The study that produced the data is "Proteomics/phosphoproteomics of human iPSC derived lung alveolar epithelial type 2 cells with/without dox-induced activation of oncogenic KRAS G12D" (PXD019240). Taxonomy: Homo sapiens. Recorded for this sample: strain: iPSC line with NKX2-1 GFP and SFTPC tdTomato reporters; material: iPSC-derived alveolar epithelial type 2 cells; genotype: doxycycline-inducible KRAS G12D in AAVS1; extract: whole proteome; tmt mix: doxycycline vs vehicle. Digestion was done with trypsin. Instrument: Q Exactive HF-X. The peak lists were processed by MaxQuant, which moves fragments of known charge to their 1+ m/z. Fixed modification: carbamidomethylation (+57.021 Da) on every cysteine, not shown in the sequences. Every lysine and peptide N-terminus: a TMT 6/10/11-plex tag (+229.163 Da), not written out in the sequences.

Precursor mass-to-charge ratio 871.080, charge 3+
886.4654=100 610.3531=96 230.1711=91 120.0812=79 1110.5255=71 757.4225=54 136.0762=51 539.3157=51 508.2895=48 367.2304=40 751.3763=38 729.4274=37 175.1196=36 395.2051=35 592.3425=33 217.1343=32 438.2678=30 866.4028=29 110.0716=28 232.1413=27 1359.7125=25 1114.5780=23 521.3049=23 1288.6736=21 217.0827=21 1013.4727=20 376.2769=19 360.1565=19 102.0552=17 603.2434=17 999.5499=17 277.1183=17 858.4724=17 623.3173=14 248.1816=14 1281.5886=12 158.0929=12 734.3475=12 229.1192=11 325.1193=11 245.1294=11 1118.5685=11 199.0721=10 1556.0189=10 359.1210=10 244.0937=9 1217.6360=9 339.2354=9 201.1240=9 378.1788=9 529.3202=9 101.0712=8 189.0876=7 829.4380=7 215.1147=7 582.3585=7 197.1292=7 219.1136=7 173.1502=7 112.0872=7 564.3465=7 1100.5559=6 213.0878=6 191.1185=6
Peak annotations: 175.1196 (y1) | 232.1413 (y2) | 395.2051 (y3) | 508.2895 (y4) | 623.3173 (y5) | 751.3763 (y6) | 866.4028 (y7) | 1013.4727 (y8) | 1110.5255 (y9) | 1281.5886 (y11) | 367.2304 (b1) | 438.2678 (b2) | 539.3157 (b3) | 610.3531 (b4) | 757.4225 (b5) | 886.4654 (b6) | 999.5499 (b7) | 1114.5780 (b8) | 158.0929 (y1-NH3) | 215.1147 (y2-NH3) | 378.1788 (y3-NH3) | 734.3475 (y6-NH3) | 521.3049 (b3-H2O) | 592.3425 (b4-H2O) | 339.2354 (a1) | 582.3585 (a4) | 729.4274 (a5) | 858.4724 (a6) | 189.0876 (internal DT-CO) | 191.1185 (internal AF-CO) | 199.0721 (internal DT-H2O) | 201.1240 (internal LD-CO) | 217.0827 (internal DT) | 217.1343 (internal PF-CO) | 219.1136 (internal AF) | 229.1192 (internal LD) | 244.0937 (internal DQ) | 245.1294 (internal PF) | 277.1183 (internal FE) | 359.1210 (internal DQD) | 360.1565 (internal PFD) | 603.2434 (internal PFDQD) | 101.0712 (immonium Q) | 102.0552 (immonium E) | 110.0716 (immonium H) | 112.0872 (immonium R-NH3) | 120.0812 (immonium F) | 136.0762 (immonium Y) | 230.1711 (tag ion)
Match: HATAFELDTDGNPFDQDIYGR
Posterior probability: 99%
Calculated monoisotopic mass: 2610.2189 Da | Intensity explained: 89% | From protein: Serpin H1 (SERPINH1, P50454) | Location: 353-373 | Protein's organism: Homo sapiens | Neutral mass: 2610.218 Da